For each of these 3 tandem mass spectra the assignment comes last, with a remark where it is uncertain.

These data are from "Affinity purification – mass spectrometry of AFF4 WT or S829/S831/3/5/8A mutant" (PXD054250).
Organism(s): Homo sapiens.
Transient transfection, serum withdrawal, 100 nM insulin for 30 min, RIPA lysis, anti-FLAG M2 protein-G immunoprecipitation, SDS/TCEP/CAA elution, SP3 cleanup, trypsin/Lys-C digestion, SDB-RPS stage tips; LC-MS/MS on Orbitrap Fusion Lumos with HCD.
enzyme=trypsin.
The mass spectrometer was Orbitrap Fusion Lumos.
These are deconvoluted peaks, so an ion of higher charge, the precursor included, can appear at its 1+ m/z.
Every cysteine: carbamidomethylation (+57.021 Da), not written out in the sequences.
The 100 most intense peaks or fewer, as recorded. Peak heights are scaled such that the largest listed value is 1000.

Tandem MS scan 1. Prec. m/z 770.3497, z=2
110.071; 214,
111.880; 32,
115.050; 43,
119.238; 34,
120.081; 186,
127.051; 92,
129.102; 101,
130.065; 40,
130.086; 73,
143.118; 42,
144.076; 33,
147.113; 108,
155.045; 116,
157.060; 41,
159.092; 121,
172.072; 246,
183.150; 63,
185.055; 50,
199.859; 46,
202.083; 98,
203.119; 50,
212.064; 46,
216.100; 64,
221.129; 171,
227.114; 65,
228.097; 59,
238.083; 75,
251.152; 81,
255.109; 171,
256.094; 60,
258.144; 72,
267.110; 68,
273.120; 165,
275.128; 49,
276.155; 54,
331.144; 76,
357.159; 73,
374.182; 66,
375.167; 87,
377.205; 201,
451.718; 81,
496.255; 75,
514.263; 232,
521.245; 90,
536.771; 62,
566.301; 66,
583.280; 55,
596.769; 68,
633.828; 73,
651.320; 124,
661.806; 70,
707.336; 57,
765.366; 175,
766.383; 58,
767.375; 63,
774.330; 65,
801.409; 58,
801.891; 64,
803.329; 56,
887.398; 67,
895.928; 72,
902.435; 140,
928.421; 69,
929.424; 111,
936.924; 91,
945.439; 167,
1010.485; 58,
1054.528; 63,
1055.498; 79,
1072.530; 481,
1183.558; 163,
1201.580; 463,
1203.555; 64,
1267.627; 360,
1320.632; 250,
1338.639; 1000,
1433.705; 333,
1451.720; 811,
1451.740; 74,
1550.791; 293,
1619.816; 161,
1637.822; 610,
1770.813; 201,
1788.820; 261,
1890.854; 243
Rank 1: NSIAM[Oxidation]QEQMLACK [unlikely, 35%]; else NSAIMQEQM[Oxidation]LACK [unlikely, 20%]; else NSIAMQEQM[Oxidation]LACK [unlikely, 5%]
Peak annotations (best match): y11+ (1338.639) | y11-H2O+ (1320.632) | y1+ (147.113) | y1-H2O+ (129.102) | b2+ (202.083) | y1-NH3+ (130.086) | b2-NH3+ (185.055)

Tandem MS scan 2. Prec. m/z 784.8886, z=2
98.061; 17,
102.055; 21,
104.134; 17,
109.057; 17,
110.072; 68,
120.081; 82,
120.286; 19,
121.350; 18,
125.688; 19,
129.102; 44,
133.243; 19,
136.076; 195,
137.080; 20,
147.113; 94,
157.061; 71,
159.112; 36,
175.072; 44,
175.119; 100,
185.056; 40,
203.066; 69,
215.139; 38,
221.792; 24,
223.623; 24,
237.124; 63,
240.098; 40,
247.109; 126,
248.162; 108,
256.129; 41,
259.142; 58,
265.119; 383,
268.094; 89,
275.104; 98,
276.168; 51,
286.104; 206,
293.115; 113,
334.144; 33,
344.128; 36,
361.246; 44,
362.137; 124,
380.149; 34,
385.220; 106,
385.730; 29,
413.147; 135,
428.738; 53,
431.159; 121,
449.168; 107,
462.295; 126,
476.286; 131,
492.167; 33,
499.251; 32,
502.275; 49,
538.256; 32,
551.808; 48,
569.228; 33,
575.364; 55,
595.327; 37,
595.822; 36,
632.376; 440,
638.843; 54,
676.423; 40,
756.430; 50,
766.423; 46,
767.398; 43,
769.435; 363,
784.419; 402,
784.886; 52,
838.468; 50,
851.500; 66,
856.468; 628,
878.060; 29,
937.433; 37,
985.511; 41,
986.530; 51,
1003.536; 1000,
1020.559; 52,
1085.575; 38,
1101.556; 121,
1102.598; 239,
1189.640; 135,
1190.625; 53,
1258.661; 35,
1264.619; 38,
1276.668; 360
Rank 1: EYSSVFSHGVSITR [confident, 99%]
Peak annotations: y9+ (1003.536) | y8+ (856.468) | y6+ (632.376) | a2+ (265.119) | y7+ (769.435) | y12+ (1276.668) | y10+ (1102.598) | imm. Y (136.076) | y11+ (1189.640) | y4+ (476.286) | b3-H2O+ (362.137) | b2+ (293.115) | b4-H2O+ (449.168) | y7++ (385.220) | y1+ (175.119) | b2-H2O+ (275.104) | imm. F (120.081) | internal-SS-H2O (157.061) | imm. H (110.072) | y2-NH3+ (259.142) | y12++ (638.843) | y8++ (428.738) | y2+ (276.168) | y8-H2O+ (838.468) | y9++ (502.275) | y10++ (551.808) | internal-SS (175.072) | y10-NH3+ (1085.575) | internal-IT (215.139) | y11++ (595.327) | y12-H2O+ (1258.661) | b3+ (380.149) | b10-H2O++ (538.256) | a1+ (102.055) | imm. Y isotope (137.080)

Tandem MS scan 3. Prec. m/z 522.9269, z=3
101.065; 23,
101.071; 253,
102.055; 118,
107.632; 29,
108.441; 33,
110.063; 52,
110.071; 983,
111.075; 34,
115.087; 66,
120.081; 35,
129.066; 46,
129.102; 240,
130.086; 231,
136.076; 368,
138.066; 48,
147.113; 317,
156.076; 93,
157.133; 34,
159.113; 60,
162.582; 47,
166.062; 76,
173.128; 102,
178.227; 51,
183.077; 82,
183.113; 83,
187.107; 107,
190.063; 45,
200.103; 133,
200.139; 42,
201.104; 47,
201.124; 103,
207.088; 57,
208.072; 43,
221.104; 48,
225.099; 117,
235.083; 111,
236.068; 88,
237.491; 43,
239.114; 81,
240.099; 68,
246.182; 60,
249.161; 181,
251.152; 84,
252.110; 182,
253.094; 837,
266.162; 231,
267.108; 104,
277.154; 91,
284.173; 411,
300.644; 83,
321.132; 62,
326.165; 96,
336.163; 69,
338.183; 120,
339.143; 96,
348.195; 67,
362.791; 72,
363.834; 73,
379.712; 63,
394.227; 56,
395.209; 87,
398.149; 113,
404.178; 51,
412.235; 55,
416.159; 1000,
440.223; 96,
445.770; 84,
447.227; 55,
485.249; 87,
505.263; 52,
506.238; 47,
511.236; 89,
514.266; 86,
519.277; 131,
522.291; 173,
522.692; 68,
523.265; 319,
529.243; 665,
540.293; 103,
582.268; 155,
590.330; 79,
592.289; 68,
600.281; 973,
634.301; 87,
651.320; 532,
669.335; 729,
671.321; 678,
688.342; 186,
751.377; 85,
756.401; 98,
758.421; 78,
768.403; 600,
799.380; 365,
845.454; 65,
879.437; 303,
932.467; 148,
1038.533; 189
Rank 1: DHYIAAQVEQQHK [confident, 99%]
Peak annotations: b3+ (416.159) | imm. H (110.071) | b5+ (600.281) | b2+ (253.094) | y5+ (669.335) | b6+ (671.321) | b4+ (529.243) | y6+ (768.403) | y5-H2O+ (651.320) | y2+ (284.173) | imm. Y (136.076) | b7+ (799.380) | y1+ (147.113) | y7-NH3+ (879.437) | imm. Q (101.071) | y1-H2O+ (129.102) | y1-NH3+ (130.086) | y2-H2O+ (266.162) | y9+ (1038.533) | internal-YI-CO (249.161) | b5-H2O+ (582.268) | internal-AQ (200.103) | imm. E (102.055) | a2+ (225.099) | b3-H2O+ (398.149) | b2-H2O+ (235.083) | y4+ (540.293) | y5-H2O++ (326.165) | y7-NH3++ (440.223) | internal-YI (277.154) | b4-H2O+ (511.236) | y3-NH3+ (395.209) | y6-NH3+ (751.377) | b5++ (300.644) | b6++ (336.163) | internal-YIA (348.195) | y3+ (412.235) | internal-AQ isotope (201.104) | imm. H isotope (111.075)